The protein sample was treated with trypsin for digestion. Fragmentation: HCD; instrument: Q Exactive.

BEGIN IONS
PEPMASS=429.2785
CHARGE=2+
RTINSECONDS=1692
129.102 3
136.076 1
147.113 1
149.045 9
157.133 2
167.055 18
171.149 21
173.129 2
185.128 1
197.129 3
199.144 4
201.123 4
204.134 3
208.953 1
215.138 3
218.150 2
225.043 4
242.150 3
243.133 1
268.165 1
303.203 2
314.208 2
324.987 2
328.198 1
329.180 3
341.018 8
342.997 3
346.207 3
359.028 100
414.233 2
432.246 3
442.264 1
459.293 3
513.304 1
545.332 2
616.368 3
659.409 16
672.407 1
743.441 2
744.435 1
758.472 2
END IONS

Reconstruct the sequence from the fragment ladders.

The precursor is at m/z 429.2785, its charge is 2+, and its neutral mass is 856.542 Da.

y series, read from the C-terminus, starting from water plus a proton (19.018):
y1 147.113: +128.095 = K
y2 218.150: +71.037 = A
y3 346.207: +128.057 = Q
y4 459.293: +113.086 = L/I
y6 659.409: +200.116 = perhaps L/I + S, or T + V (order unknown)
y7 758.472: +99.063 = V
Spacing between the final y ion and MH+: 99.08 = V

Together the steps give VV<200.116>LQAK, with each open stretch written as its mass. Mass does not tell L from I, so L stands for either.

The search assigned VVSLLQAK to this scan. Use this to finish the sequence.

200.116 = SL (calculated 200.116)
Whole peptide: calculated 856.538 Da, measured 856.542.

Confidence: confident, 99%
Annotation: 171.149 (a2), 659.409 (y6), 199.144 (b2), 201.123 (y2-NH3), 459.293 (y4), 129.102 (y1-H2O), 346.207 (y3), 329.180 (y3-NH3), 758.472 (y7), 314.208 (internal SLL), 218.150 (y2), 328.198 (y3-H2O), 147.113 (y1), 442.264 (y4-NH3), 268.165 (b3-H2O)